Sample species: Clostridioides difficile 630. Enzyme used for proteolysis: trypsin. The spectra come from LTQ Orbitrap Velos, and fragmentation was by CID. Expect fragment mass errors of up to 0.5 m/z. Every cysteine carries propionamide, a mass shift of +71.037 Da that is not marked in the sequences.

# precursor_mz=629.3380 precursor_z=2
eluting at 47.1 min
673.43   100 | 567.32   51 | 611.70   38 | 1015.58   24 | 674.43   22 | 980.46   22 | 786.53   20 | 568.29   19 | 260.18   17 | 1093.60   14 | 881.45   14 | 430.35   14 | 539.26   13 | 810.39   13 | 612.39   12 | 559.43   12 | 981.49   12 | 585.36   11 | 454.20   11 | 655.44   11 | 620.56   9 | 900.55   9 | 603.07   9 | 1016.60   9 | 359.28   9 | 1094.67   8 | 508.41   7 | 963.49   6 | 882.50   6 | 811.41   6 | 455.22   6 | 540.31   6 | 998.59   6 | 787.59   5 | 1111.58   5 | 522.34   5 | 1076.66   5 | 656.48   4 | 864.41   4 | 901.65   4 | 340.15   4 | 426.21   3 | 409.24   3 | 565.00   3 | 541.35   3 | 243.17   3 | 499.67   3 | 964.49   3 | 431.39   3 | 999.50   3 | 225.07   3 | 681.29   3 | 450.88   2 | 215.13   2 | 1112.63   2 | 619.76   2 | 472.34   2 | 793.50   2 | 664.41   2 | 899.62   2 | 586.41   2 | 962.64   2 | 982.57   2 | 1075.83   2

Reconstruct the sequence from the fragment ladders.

The precursor at m/z 629.3380, charge 2+, has a neutral mass of 1256.661 Da.

From a start of water plus a proton (19.018), the y ions read from the C-terminal end:
y2 260.18: +241.16 = a gap that could be K/Q + L/I
y3 359.28: +99.10 = V
y4 430.35: +71.07 = A
y5 559.43: +129.08 = E
y6 673.43: +114.00 = N
y7 786.53: +113.10 = L/I
y8 900.55: +114.02 = N
y9 1015.58: +115.03 = D
Beyond the last y ion, up to the whole peptide (MH+): 242.09 = a gap that could be E + L/I, or K/Q + N

Here is the b series, read from the N-terminus and starting from a proton (1.007):
b ion 472.34: +471.33 = an unresolved gap
b ion 585.36: +113.02 = L/I
b ion 1111.58: +526.22 = an unresolved gap
Subtracting water and the last b ion from MH+: 128.08 = K/Q

Given the precursor mass, the b ion at 1111.58 and the y ion at 260.18 break bonds that are 113.08 apart: L/I

From these steps alone: (242.09 Da)DNLNEAVL(K/Q). Mass does not tell L from I, so L stands for either.

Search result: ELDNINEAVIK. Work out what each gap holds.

EL weighs 242.127, for the gap of 242.09.
Calculated mass 1256.661 Da; observed 1256.661 Da.

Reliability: almost certain
Fragment matches: 215.13 -> a2; 225.07 -> b2-H2O; 260.18 -> y2; 340.15 -> b3-H2O; 359.28 -> y3; 430.35 -> y4; 431.39 -> y4 iso1; 450.88 -> y8 2+; 454.20 -> b4-H2O; 472.34 -> b4; 508.41 -> y9 2+; 559.43 -> y5; 565.00 -> y10 2+; 567.32 -> b5-H2O; 585.36 -> b5; 586.41 -> b5 iso1; 620.56 -> precursor-H2O 2+; 655.44 -> y6-H2O; 673.43 -> y6; 674.43 -> y6 iso1; 681.29 -> b6-H2O; 786.53 -> y7; 787.59 -> y7 iso1; 810.39 -> b7-H2O; 881.45 -> b8-H2O; 900.55 -> y8; 901.65 -> y8 iso1; 980.46 -> b9-H2O; 1015.58 -> y9; 1016.60 -> y9 iso1; 1093.60 -> b10-H2O; 1094.67 -> b10-H2O iso1; 1111.58 -> b10; 1112.63 -> b10 iso1